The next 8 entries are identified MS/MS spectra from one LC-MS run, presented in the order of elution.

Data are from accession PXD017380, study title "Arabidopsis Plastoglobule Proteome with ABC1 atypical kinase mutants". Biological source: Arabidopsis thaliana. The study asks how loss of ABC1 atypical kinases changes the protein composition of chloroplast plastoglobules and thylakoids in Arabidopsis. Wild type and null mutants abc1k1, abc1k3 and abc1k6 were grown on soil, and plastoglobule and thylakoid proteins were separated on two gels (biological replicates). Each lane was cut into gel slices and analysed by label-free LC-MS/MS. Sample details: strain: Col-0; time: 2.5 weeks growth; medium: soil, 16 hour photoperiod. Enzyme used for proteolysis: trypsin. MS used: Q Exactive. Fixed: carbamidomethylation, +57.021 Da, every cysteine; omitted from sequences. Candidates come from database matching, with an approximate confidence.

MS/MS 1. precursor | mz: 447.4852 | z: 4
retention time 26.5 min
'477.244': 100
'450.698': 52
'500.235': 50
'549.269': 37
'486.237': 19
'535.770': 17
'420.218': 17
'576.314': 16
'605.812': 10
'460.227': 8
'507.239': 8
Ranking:
* MDKSSVHDVVLVGGSTR (confidence 0.90)
Calculated monoisotopic mass: 1785.9043 Da
Mass error: +4.1 ppm
Order taken from the database: M1-D8, V10-L11, G14-R17
Fragment annotation: y5 477.244 | b8++ 450.698 | b9++ 500.235 | y4 420.218 | y6 576.314

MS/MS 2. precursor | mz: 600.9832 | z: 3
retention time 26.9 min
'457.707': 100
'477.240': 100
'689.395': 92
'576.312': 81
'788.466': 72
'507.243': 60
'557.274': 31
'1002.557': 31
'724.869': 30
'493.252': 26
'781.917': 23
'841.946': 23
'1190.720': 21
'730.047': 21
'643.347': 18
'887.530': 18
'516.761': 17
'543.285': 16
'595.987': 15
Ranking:
* MDKSTVHDVVLVGGSTR (confidence 0.90)
Calculated monoisotopic mass: 1799.9200 Da
Mass error: +4.3 ppm
Order taken from the database: M1-H7, G13-R17
Fragment annotation: b8++ 457.707 | y5 477.240 | y7 689.395 | y6 576.312 | y8 788.466 | b9++ 507.243 | y10 1002.557 | y9 887.530

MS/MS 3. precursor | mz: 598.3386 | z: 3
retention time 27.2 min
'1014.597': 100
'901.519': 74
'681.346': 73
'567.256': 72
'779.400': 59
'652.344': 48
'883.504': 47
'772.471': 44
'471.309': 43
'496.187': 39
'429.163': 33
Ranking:
* SHVENIVIENGKAVGVK (confidence 0.90)
Calculated monoisotopic mass: 1791.9843 Da
Mass error: +5.4 ppm
Order taken from the database: S1-N5, I6-V7, N10-K17
Fragment annotation: y10 1014.597 | y9 901.519 | b5 567.256 | b7 779.400 | b12-NH3++ 652.344 | y9-H2O 883.504 | y8 772.471

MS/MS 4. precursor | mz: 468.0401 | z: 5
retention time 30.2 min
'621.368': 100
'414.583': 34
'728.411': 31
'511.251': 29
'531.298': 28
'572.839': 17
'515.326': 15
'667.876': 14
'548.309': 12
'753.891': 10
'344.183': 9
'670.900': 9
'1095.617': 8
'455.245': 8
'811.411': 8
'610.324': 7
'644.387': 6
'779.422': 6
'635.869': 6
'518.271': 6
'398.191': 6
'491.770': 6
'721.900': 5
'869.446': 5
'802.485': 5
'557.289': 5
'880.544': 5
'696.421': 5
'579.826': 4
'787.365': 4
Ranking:
* GPYHLFDGDGM(ox)LHAIKIHNGK (confidence 0.90)
Calculated monoisotopic mass: 2335.1532 Da
Mass error: +4.7 ppm
Order taken from the database: G1-F6, G8-D9, G10-H13, A14-I15, K16-I17, H18-K21
Fragment annotation: y12++ 667.876 | y14++ 753.891 | y4 455.245 | y15++ 811.411 | y14-CH4SO++ 721.900 | y8 880.544 | y6 696.421

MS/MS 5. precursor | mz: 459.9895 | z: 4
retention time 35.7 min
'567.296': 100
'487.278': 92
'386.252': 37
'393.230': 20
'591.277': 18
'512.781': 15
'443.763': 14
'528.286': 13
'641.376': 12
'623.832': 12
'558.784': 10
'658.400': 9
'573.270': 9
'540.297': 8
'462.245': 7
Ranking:
* GKFEELCSDLLDRVR (confidence 0.90)
Calculated monoisotopic mass: 1835.9200 Da
Mass error: +4.8 ppm
Order taken from the database: G1-E4, L11-R15
Fragment annotation: y9++ 567.296 | y8++ 487.278 | y6++ 386.252 | b5 591.277 | y7++ 443.763 | y4-NH3 528.286 | y5-NH3 641.376 | y10++ 623.832 | y9-NH3++ 558.784 | y5 658.400 | b5-H2O 573.270 | b4 462.245

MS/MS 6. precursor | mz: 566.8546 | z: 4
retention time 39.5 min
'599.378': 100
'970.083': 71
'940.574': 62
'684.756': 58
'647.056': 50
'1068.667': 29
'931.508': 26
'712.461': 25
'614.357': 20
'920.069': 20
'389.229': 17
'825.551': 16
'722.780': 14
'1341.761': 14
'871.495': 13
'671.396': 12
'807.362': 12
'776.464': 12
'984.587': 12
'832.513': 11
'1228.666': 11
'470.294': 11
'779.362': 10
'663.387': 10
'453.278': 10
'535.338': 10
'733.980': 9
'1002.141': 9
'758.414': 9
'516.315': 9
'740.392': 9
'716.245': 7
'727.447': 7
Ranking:
* VLITDQKITAIKDIIPILEK (confidence 0.90)
Calculated monoisotopic mass: 2263.3767 Da
Mass error: +5.6 ppm
Order taken from the database: V1-L2, T4-I11, P16-K20
Fragment annotation: y5 599.378 | y17++ 970.083 | y8 940.574 | y18+++ 684.756 | y17+++ 647.056 | y9 1068.667 | y6 712.461 | y7 825.551

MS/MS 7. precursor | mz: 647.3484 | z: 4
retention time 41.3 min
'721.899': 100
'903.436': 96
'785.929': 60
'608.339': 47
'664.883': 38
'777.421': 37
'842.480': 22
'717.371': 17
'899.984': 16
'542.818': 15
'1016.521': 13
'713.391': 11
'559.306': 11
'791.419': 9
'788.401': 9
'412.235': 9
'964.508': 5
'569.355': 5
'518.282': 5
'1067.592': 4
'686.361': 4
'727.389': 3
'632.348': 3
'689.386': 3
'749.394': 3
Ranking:
* RTPGFTGADLQNLMNEAAILAARR (confidence 0.90)
Calculated monoisotopic mass: 2585.3496 Da
Mass error: +5.7 ppm
Order taken from the database: R1-G4, T6-G7, N15-R24
Fragment annotation: y13++ 721.899 | b9 903.436 | y14++ 785.929 | y11++ 608.339 | y12++ 664.883 | y14-NH3++ 777.421 | y15++ 842.480 | b7 717.371 | y16++ 899.984 | y10++ 542.818 | b10 1016.521 | y13-NH3++ 713.391 | b5 559.306 | b8 788.401 | b4 412.235 | y5-NH3 569.355 | y10-NH3 1067.592 | b13++ 686.361

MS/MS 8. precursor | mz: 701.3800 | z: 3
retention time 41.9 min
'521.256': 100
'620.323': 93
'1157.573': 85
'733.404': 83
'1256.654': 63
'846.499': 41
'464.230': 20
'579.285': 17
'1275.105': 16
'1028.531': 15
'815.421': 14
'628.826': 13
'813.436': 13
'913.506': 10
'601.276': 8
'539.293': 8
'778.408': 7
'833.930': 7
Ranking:
* DAGVTIKEVDEVLLVGGMTR (confidence 0.90)
Calculated monoisotopic mass: 2101.1089 Da
Mass error: +4.4 ppm
Order taken from the database: D1-V9, G17-R20
Fragment annotation: y5 521.256 | y6 620.323 | b11 1157.573 | y7 733.404 | b12 1256.654 | y8 846.499 | y4 464.230 | b11++ 579.285 | b10 1028.531 | b12++ 628.826 | b9 913.506 | b6-H2O 539.293